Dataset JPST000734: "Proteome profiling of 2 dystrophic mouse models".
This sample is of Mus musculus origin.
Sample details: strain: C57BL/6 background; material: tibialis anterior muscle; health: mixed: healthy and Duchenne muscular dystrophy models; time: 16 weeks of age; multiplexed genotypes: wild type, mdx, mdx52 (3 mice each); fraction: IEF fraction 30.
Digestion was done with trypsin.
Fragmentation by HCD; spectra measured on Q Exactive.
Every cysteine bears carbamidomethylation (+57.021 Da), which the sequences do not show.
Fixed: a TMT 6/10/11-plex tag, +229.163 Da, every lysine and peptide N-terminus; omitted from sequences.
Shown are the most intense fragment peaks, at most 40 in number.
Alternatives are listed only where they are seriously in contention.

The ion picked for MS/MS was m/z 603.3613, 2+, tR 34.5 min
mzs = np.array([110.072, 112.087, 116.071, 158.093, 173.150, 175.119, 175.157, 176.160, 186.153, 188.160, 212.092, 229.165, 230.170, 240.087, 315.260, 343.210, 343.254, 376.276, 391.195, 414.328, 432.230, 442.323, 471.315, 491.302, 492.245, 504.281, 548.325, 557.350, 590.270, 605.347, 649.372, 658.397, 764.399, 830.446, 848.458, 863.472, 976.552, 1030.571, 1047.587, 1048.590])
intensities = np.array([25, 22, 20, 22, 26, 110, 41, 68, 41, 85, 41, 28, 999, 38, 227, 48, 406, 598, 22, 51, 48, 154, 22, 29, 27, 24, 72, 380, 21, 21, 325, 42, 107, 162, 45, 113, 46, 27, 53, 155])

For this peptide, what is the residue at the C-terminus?
Lysine (K)

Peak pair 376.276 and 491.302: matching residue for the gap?
Gap 115.026: aspartate (D), residue mass 115.027.

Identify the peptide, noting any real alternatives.
1. LVDTGDK	0.99

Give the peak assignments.
y1 +K	376.276
y2 +D	491.302
y3 +G	548.325
y4 +T	649.372
y5 +D	764.399
y6 +V	863.472
b1 +L	343.254
b2 +V	442.323
b3 +D	557.350
b4 +T	658.397
b6 +GD	830.446
a1	315.260
a2	414.328
intact tag	230.170

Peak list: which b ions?
b1, b2, b3, b4 and b6.

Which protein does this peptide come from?
Spectrin beta chain, non-erythrocytic 1 (Sptbn1, Q62261), residues 1907 to 1913.

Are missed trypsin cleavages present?
No missed cleavages.

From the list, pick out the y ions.
y1, y2, y3, y4, y5 and y6.